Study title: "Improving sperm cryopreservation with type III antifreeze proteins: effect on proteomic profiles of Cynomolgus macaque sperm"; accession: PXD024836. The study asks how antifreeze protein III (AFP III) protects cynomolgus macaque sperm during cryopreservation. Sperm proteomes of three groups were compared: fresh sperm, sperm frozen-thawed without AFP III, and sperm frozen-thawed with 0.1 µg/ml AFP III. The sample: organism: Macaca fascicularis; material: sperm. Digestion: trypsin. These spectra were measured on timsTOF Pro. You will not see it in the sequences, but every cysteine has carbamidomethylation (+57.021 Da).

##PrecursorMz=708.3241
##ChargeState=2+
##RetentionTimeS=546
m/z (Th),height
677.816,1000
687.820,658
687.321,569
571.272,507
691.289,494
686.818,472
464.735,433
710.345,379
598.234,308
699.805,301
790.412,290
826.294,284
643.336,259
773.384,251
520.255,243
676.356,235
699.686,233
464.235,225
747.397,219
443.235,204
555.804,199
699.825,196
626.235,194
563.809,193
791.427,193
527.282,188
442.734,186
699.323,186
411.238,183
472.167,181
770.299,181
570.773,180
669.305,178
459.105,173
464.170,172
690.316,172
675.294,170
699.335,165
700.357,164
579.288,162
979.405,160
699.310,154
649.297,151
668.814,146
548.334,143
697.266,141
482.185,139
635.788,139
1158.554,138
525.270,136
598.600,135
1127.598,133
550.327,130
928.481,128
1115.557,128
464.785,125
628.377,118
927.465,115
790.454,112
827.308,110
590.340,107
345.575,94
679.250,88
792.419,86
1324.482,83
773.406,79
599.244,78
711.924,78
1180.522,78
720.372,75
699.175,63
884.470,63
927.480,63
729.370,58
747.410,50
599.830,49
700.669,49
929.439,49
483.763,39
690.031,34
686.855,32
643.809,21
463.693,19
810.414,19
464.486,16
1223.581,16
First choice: EETEHAEK(+43.01)LMR [40%]
Peak identities:
  464.24 y7 2+
  520.26 y8-NH3 2+
  570.77 y9-NH3 2+
  579.29 y9 2+
  590.34 y4
  626.24 b5
  643.81 y10 2+
  679.25 b6-H2O
  697.27 b6
  699.32 precursor-H2O 2+
  699.83 precursor-NH3 2+
  773.41 y6-NH3
  790.41 y6
  927.48 y7
  979.41 b8-H2O